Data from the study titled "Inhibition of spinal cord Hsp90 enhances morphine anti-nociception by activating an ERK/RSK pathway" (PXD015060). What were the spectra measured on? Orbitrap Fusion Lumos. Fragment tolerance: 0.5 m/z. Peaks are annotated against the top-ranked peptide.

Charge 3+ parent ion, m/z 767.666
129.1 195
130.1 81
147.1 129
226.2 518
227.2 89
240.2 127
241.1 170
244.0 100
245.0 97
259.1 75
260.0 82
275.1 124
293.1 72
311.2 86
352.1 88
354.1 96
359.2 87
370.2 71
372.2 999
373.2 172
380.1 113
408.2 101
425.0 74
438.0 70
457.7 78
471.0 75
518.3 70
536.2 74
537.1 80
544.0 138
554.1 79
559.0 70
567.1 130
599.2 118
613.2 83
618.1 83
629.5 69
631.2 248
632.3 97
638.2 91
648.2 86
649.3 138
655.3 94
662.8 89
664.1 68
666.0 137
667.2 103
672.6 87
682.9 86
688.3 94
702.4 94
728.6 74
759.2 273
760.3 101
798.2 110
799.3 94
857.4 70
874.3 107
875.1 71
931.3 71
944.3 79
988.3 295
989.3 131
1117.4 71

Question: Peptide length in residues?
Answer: The peptide is 22 residues long.

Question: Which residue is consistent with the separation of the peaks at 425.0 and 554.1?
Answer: Gap: 129.1 | Match: glutamate (E) | Residue mass: 129.0

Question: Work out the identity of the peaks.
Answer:
- y1 +K, 147.1
- y2 +K, 275.1
- y3 +P, 372.2
- y4^2+ +D, 244.0
- y6 +SG, 631.2
- y7 +A, 702.4
- y8 +G, 759.2
- y8^2+, 380.1
- y9 +D, 874.3
- y10 +G, 931.3
- y11 +G, 988.3
- y12 +E, 1117.4
- b3 +(-nh3)-QKA, 311.2
- b4 +N, 425.0
- b5 +E, 554.1
- b7 +ED, 798.2
- y6-H2O, 613.2
- b3-H2O, 293.1
- b4-NH3, 408.2
- b5-H2O, 536.2
- b5-NH3, 537.1
- b11-H2O^2+, 648.2
- y14^2+ or y20^3+, 688.3
- y3 isotope, 373.2
- y6 isotope, 632.3
- y8 isotope, 760.3
- y11 isotope, 989.3

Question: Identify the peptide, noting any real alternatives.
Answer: (-nh3)-QKANEEDEQEEGGDGASGDPKK - 99%

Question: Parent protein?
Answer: 28 kDa heat- and acid-stable phosphoprotein (Pdap1, Q3UHX2), residues 32 to 53.

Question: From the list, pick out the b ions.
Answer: b3, b4, b5 and b7.